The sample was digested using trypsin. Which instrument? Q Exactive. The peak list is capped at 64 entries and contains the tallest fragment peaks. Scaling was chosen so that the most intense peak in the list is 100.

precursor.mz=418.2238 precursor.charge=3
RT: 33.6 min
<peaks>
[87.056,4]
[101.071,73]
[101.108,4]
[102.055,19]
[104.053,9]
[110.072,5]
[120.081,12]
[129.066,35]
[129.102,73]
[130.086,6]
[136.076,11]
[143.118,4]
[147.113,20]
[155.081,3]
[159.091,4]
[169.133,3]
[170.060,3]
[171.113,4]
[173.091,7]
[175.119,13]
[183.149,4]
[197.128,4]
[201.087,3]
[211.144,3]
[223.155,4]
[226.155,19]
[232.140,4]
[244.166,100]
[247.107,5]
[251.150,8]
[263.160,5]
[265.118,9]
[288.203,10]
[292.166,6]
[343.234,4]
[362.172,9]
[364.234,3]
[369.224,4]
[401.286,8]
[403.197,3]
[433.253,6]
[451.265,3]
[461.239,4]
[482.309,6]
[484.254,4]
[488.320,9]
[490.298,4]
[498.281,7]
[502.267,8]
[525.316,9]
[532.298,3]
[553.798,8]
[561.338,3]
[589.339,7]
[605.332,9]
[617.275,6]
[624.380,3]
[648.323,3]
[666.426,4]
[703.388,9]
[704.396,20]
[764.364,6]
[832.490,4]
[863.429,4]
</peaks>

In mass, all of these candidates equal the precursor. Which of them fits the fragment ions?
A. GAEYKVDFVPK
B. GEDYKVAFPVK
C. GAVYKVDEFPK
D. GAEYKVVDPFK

A, that is, GAEYKVDFVPK. For the b and y ions, the match counts are 10 for A, 4 for B, 3 for C and 7 for D.

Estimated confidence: very high
Peak identities:
- y1, 147.11
- y2, 244.17
- y3, 343.23
- y4, 490.30
- y5, 605.33
- y6, 704.40
- y7, 832.49
- y8^2+, 498.28
- b2, 129.07
- b6, 648.32
- y1-H2O, 129.10
- y1-NH3, 130.09
- y2-H2O, 226.16
- y9-H2O^2+, 553.80
- a2, 101.07
- internal VP-CO, 169.13
- internal AE-CO, 173.09
- internal VP, 197.13
- internal AE, 201.09
- internal YK, 292.17
- internal VDF, 362.17
- internal VDFV, 461.24
- Imm-K, 101.11
- Imm-E, 102.06
- Imm-F, 120.08
- Imm-Y, 136.08